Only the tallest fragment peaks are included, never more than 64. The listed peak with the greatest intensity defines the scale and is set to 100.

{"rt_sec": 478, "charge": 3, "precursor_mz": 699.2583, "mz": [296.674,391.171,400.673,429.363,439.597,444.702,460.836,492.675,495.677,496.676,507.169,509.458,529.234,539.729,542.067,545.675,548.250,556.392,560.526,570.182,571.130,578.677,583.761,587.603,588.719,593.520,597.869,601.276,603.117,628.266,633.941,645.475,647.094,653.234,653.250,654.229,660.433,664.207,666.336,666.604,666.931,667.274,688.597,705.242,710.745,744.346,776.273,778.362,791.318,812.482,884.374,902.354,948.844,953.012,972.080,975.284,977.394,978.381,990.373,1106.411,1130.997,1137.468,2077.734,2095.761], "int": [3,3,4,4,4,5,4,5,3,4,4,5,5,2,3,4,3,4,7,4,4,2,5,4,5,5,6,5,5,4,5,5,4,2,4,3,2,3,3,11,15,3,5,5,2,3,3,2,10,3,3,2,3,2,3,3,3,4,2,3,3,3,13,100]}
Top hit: RKGS(ph)GS(ph)EQEGEDEEGGER, probability 90%
Modified residues: phosphorylation on S4 and phosphorylation on S6 | Formula: C73H120N26O42P2 | Error: +0.1 ppm | Explained intensity: 41% | Bonds covered: 5 of 17 | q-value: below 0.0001 | Organism: Homo sapiens | Residues whose order the peaks leave open: R1-Q8, E13-R18
Matched peaks:
791.318  y7
977.394  y9
1106.411  y10
495.677  b8^2
588.719  b10^2
653.234  b11^2
710.745  b12^2
529.234  y5-H2O
902.354  y8-H2O
539.729  b10-H3PO4^2
666.604  p-H3PO4^3
2095.761  p

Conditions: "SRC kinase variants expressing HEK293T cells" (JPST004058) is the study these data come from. Sample source (organism): Homo sapiens. Conditions of this sample: strain: HEK293T; material: cell lysate; extract: TiO2 phosphopeptide enrichment. Enzymatic digestion was performed using trypsin.